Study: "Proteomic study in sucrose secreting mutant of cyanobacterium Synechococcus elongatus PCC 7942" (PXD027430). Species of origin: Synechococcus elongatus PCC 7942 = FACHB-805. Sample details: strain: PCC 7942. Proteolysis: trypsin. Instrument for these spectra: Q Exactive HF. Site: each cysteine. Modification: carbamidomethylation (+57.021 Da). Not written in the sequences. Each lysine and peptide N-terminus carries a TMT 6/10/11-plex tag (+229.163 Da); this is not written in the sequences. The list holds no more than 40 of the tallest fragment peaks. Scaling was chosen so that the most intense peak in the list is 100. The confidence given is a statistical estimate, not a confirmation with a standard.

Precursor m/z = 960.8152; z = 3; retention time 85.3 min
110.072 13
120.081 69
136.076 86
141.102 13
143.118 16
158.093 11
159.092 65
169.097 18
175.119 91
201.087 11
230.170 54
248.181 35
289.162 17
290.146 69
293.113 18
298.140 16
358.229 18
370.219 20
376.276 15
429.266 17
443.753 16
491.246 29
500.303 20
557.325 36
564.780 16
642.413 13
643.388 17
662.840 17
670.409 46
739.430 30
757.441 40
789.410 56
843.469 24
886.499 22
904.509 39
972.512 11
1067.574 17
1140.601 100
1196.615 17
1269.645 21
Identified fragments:
175.12: y1 +R
289.16: y2 +N
643.39: y5 +QLI
843.47: y7 +AE
972.51: y8 +E
1140.60: y10 +PA
1269.65: y11 +E
358.23: b1 +Q
429.27: b2 +A
500.30: b3 +A
557.33: b4 +G
670.41: b5 +I
757.44: b6 +S
904.51: b7 +F
1067.57: b8 +Y
1196.62: b9 +E
158.09: y1-NH3
739.43: b6-H2O
886.50: b7-H2O
642.41: a5
141.10: internal PA-CO
169.10: internal PA
201.09: internal EA
293.11: internal YE
298.14: internal EPA
120.08: F immonium
136.08: Y immonium
159.09: W immonium
230.17: cleaved tag
Proposed peptide: QAAGISFYEAGTWEPAEAEQLINR, very high, 99%
Modifications: only the fixed ones | Calculated monoisotopic mass: 2879.4293 Da | Error: -1.9 ppm | Share of listed intensity explained: 76% | Bond coverage: 16 of 23 | Protein match: Glucose-6-phosphate 1-dehydrogenase (zwf, P29686) | Location: 480-503 | Organism: Synechococcus elongatus